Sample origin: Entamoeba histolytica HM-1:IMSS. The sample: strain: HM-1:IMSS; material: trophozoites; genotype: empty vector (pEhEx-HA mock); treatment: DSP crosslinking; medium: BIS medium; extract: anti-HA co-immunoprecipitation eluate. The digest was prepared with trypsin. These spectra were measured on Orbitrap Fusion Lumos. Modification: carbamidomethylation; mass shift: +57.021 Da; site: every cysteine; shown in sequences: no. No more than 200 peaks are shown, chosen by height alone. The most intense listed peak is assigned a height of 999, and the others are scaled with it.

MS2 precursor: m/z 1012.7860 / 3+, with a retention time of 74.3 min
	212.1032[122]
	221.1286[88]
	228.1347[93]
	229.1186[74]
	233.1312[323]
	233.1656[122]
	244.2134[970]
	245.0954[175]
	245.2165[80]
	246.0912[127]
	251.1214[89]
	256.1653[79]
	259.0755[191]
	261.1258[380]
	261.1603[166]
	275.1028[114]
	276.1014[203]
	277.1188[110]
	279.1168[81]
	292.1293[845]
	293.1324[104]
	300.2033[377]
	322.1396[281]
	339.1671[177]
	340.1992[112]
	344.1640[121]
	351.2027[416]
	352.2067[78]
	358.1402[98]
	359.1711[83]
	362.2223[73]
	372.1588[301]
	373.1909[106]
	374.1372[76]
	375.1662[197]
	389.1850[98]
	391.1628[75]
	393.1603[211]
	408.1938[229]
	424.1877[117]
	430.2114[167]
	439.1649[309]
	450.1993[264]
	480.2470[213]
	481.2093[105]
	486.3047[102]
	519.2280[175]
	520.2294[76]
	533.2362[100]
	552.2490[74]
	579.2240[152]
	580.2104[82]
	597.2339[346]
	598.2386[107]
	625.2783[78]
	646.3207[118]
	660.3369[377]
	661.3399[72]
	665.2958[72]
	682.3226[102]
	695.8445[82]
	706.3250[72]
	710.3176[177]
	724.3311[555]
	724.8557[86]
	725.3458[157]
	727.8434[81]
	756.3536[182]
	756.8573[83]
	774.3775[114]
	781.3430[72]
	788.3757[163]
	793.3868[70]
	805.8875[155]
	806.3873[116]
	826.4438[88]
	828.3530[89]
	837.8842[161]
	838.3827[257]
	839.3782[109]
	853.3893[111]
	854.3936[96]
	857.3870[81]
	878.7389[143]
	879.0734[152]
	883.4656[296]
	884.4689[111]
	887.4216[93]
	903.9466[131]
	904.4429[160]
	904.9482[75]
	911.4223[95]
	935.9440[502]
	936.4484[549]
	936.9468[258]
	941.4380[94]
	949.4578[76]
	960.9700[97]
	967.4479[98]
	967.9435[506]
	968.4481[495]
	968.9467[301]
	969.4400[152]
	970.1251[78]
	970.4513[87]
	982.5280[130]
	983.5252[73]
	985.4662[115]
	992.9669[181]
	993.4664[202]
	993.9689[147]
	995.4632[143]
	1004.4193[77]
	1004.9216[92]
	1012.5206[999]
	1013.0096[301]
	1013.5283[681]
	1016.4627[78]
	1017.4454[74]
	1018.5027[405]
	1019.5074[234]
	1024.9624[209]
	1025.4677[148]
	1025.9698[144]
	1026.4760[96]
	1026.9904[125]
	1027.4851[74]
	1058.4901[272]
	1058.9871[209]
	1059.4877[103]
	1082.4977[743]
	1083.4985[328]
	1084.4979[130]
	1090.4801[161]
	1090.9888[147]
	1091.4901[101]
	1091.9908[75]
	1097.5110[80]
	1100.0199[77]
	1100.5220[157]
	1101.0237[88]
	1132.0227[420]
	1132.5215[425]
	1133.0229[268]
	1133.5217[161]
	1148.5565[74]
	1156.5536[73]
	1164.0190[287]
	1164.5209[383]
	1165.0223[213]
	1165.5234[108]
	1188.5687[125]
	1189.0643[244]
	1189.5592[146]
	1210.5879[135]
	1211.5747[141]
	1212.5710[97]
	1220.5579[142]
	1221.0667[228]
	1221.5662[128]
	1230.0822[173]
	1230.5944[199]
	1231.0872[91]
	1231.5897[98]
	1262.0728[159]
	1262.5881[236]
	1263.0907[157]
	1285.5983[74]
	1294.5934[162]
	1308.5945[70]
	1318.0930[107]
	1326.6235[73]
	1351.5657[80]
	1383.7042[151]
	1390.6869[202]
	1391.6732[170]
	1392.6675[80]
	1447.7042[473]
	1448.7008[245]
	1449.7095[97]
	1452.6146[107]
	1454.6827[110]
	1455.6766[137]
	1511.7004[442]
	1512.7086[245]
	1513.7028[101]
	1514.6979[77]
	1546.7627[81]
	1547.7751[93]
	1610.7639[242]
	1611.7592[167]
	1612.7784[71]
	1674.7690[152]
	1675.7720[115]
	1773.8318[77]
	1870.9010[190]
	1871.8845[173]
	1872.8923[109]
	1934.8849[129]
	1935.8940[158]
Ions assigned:
m/z 351.2027: y3
m/z 480.2470: y4
m/z 1454.6827: y12
m/z 727.8434: y12++
m/z 1511.7004: y13
m/z 756.3536: y13++
m/z 1674.7690: y14
m/z 837.8842: y14++
m/z 1934.8849: y16
m/z 967.9435: y16++
m/z 1024.9624: y17++
m/z 1090.4801: y18++
m/z 1164.0190: y19++
m/z 1220.5579: y20++
m/z 322.1396: b3
m/z 450.1993: b4
m/z 597.2339: b5
m/z 710.3176: b6
m/z 857.3870: b7
m/z 1016.4627: y17-NH3++
m/z 533.2362: b5-CH4SO
m/z 579.2240: b5-H2O
m/z 580.2104: b5-NH3
m/z 646.3207: b6-CH4SO
m/z 793.3868: b7-CH4SO
m/z 682.3226: a6
m/z 358.1402: int. PME
m/z 359.1711: int. PFN
m/z 375.1662: int. NPY
m/z 389.1850: int. QM(+15.99)I
m/z 393.1603: int. FMN
m/z 408.1938: int. M(+15.99)IF
m/z 424.1877: int. PYY
m/z 439.1649: int. YQM(+15.99)
m/z 481.2093: int. PYYG
m/z 552.2490: int. YQM(+15.99)I
m/z 352.2067: y3 13C
m/z 598.2386: b5 13C
m/z 756.8573: y13++ 13C
m/z 838.3827: y14++ 13C
m/z 968.4481: y16++ 13C
m/z 968.9467: y16++ 13C2
m/z 969.4400: y16++ 13C3
m/z 1025.4677: y17++ 13C
m/z 1025.9698: y17++ 13C2
m/z 1026.4760: y17++ 13C3
m/z 1090.9888: y18++ 13C
m/z 1091.4901: y18++ 13C2
m/z 1091.9908: y18++ 13C3
m/z 1164.5209: y19++ 13C
m/z 1165.0223: y19++ 13C2
m/z 1165.5234: y19++ 13C3
m/z 1221.0667: y20++ 13C
m/z 1221.5662: y20++ 13C2
m/z 1455.6766: y12 13C
m/z 1512.7086: y13 13C
m/z 1513.7028: y13 13C2
m/z 1514.6979: y13 13C3
m/z 1675.7720: y14 13C
m/z 1935.8940: y16 13C
First choice: SAYQM(+15.99)IFMNPYYGPM(+31.99)KPFNPMEFGK
Confidence in the match: toss-up, 45%
Other possibilities: SAYQM(+15.99)IFMNPYYGPMKPFNPM(+31.99)EFGK (toss-up, 40%); none of these (long shot, 15%)
Protein match: EF-hand calcium-binding domain containing protein (EHI_060740, C4MBE2)